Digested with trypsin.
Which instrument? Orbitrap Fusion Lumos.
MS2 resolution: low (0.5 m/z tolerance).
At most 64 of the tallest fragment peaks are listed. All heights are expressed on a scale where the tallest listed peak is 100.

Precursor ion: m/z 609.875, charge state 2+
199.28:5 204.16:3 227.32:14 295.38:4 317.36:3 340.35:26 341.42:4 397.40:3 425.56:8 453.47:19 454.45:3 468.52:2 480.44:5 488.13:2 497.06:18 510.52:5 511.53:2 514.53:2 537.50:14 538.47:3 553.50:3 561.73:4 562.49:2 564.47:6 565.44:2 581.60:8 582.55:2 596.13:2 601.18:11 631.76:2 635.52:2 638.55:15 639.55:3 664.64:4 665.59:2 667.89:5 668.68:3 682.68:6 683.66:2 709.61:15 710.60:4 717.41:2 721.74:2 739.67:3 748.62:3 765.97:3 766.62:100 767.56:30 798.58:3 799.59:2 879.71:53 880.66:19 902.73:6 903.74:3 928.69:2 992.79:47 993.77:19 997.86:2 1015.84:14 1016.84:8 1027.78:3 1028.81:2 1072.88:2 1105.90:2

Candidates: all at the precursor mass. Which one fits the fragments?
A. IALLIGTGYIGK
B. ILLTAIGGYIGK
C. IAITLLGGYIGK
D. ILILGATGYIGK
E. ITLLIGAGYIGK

Answer D: ILILGATGYIGK.

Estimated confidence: firm, 99%
Explained peaks: 199.28 a_2; 227.32 b_2; 317.36 y_3; 340.35 b_3; 425.56 a_4; 453.47 b_4; 454.45 b_4 iso1; 480.44 y_4; 497.06 y_10++; 510.52 b_5; 511.53 b_5 iso1; 537.50 y_5; 538.47 y_5 iso1; 581.60 b_6; 582.55 b_6 iso1; 601.18 parent-H2O++; 638.55 y_6; 639.55 y_6 iso1; 664.64 b_7-H2O; 682.68 b_7; 683.66 b_7 iso1; 709.61 y_7; 710.60 y_7 iso1; 721.74 b_8-H2O; 739.67 b_8; 748.62 y_8-H2O; 766.62 y_8; 767.56 y_8 iso1; 879.71 y_9; 880.66 y_9 iso1; 902.73 b_9; 903.74 b_9 iso1; 992.79 y_10; 993.77 y_10 iso1; 997.86 b_10-H2O; 1015.84 b_10; 1016.84 b_10 iso1; 1072.88 b_11; 1105.90 y_11